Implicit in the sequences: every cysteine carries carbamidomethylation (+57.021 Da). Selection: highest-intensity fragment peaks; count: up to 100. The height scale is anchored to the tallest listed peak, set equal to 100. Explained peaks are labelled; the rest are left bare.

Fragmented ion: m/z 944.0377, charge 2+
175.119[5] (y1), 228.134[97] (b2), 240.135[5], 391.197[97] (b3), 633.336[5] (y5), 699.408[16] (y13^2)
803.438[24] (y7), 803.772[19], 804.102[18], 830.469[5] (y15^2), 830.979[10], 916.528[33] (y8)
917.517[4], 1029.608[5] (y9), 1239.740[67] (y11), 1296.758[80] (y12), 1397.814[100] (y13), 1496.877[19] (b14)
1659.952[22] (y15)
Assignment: VQYVTGPLIIAVNKTDR (98%)
Explained intensity: 91%
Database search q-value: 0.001
Protein: GTPase Era (era, Q88MY4)
Residues: 115-131
Residues the ladder does not order: V1-Q2, P7-L8, A11-V12, N13-K14, T15-D16

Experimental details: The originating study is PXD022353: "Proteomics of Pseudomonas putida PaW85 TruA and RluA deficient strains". Sample from Pseudomonas putida KT2440. Conditions of this sample: strain: PaW85 (KT2440 isogenic); material: whole cells; genotype: wild type; medium: M9 glucose + casamino acids; time: mid-log phase. Protease: trypsin. The measurements were made on LTQ Orbitrap XL.